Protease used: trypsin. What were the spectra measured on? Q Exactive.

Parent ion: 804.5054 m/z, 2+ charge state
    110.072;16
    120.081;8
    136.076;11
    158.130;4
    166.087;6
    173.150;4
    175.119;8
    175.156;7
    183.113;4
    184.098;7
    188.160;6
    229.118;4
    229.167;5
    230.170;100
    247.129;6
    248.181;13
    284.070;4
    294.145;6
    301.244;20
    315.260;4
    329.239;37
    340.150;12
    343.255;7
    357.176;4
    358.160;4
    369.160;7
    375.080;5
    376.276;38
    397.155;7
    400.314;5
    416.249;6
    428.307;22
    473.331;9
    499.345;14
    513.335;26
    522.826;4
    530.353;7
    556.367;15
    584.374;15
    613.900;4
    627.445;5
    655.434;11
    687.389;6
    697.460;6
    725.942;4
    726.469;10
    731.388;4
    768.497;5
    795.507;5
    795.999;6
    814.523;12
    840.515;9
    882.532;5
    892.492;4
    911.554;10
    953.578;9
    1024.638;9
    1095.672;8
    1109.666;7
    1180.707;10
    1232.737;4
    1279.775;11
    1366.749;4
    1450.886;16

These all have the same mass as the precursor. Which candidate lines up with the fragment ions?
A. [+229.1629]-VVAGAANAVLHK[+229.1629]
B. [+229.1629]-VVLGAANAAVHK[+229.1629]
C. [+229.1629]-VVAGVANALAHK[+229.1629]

The answer is [+229.1629]-VVAGVANALAHK[+229.1629], option C.

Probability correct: 99%
Peak annotations:
cleaved tag	230.17
y1	376.28
b1	329.24
y2	513.34
b2	428.31
a1	301.24
H immonium	110.07
b4	556.37
y3	584.37
b3	499.35
b5	655.43
y11	1279.78
b8	911.55
y10	1180.71
b6	726.47
b9	1024.64
b7	840.52
y7	953.58
b10	1095.67
y9	1109.67
y4	697.46
p-NH3++	796.00
y6	882.53
a5	627.45
y5	768.50
p-H2O++	795.51
a2	400.31
b11	1232.74